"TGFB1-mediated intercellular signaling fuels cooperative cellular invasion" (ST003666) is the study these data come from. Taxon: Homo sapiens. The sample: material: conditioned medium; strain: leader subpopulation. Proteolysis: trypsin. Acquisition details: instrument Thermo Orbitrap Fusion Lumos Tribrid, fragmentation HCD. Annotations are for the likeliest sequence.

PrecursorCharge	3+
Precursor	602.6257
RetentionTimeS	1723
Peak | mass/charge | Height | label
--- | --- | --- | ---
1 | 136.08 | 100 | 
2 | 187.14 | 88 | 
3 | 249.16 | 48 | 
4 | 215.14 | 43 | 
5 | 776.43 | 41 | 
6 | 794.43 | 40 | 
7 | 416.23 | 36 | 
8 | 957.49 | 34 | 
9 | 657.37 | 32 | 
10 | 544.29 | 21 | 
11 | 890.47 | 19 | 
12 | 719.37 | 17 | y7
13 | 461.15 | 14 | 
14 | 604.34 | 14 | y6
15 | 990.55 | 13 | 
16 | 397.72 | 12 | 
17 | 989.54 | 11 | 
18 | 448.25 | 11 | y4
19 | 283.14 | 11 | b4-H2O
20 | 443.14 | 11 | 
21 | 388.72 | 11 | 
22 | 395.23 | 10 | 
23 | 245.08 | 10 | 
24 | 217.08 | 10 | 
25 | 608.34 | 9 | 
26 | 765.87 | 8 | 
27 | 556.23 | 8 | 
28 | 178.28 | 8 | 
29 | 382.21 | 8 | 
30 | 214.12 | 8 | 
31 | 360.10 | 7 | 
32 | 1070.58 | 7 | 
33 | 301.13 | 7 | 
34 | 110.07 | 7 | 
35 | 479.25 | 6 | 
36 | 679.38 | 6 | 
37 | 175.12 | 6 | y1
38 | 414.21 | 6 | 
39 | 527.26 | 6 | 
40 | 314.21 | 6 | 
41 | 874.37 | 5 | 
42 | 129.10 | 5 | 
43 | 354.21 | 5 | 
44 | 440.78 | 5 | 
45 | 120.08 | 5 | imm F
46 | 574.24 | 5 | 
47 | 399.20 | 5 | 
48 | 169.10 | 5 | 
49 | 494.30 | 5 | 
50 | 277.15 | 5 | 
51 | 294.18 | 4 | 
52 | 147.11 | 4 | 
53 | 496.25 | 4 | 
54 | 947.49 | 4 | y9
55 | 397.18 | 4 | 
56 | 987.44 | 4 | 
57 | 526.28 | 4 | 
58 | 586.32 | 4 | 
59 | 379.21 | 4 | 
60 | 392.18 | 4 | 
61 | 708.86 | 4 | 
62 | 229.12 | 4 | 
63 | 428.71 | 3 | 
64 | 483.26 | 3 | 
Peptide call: AAGTEGPFQEVDGVATTR
Posterior probability: 90%
PTMs: none; Calculated mass: 1804.8592 Da; Bond coverage: 5 of 17; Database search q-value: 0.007; Protein match: Receptor-type tyrosine-protein phosphatase F (PTPRF, P10586); Organism: Homo sapiens; Neutral mass: 1804.855 Da; Stretches of unproven order: A1-Q9, E10-V11, G13-V14, A15-T17
Looks chimeric with: TLVNPANVTFK (2+), giving 147.11 (y1) | 215.14 (b2) | 294.18 (y2) | 314.21 (b3) | 395.23 (y3) | 494.30 (y4) | 608.34 (y5) | 679.38 (y6) | 776.43 (y7) | 890.47 (y8) | 989.54 (y9)